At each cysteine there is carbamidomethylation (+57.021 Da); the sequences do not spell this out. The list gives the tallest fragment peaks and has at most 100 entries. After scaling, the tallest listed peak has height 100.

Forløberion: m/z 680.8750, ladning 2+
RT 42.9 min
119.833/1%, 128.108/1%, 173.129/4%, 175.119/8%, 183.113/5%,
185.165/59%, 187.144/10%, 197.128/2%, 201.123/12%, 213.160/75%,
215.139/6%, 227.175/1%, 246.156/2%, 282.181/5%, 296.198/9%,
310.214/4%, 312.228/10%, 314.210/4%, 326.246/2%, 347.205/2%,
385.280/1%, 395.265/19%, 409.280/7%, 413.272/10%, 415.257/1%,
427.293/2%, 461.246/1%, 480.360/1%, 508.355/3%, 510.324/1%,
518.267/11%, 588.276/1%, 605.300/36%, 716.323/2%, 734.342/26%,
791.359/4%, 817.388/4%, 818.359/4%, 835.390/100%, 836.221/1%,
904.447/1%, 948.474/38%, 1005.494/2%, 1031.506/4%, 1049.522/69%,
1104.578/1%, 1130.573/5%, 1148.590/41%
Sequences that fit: {"LVVTITESGNTAR": 0.99}
Modifications: none; Matched intensity: 94%; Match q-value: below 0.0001; Protein match: Pyruvate kinase (pyk, A0AAX1K3G1); Location: 402-414; Protein's organism: Streptococcus mutans
Annotation:
VT-CO internal: 173.129
y1: 175.119
VT-H2O internal: 183.113
a2: 185.165
TI-CO internal: 187.144
TI-H2O internal: 197.128
VT internal: 201.123
b2: 213.160
TI internal: 215.139
y2: 246.156
VTI-H2O internal: 296.198
b3: 312.228
VTI internal: 314.210
y3: 347.205
a4: 385.280
b4-H2O: 395.265
b4: 413.272
VTIT internal: 415.257
y4: 461.246
b5-H2O: 508.355
y5: 518.267
y6-NH3: 588.276
y6: 605.300
y7: 734.342
y8-NH3: 818.359
y8: 835.390
y9: 948.474
y10-H2O: 1031.506
y10: 1049.522
y11-H2O: 1130.573
y11: 1148.590

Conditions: The material is from Streptococcus mutans serotype C. Experimental condition: material: cytoplasmic membrane; medium: Terleckyj defined medium; genotype: sfp deletion. Protease: trypsin. Data acquired on Q Exactive HF.